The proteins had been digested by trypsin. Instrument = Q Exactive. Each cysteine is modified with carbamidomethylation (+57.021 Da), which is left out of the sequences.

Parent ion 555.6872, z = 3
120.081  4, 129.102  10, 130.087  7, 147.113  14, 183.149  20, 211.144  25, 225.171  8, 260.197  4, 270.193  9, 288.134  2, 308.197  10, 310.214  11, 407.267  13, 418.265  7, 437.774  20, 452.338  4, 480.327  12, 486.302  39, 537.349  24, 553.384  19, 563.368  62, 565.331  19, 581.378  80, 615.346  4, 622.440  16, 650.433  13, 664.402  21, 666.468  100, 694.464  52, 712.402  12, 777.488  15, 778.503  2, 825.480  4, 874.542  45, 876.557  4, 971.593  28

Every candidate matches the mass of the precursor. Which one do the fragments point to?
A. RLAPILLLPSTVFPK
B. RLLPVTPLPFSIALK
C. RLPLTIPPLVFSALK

C, that is, RLPLTIPPLVFSALK.

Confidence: 99%
Ion assignments: immonium F at 120.08; y1-H2O at 129.10; y1-NH3 at 130.09; y1 at 147.11; internal LP-CO at 183.15; internal LP at 211.14; y2 at 260.20; b2 at 270.19; internal IPP at 308.20; internal PLV at 310.21; internal PPLV at 407.27; y4 at 418.27; y8²⁺ at 437.77; a4 at 452.34; b4 at 480.33; y9²⁺ at 486.30; a5 at 553.38; b5-H2O at 563.37; y5 at 565.33; b5 at 581.38; internal PLVFSA at 615.35; y6 at 664.40; a6 at 666.47; b6 at 694.46; y7 at 777.49; y8 at 874.54; y9 at 971.59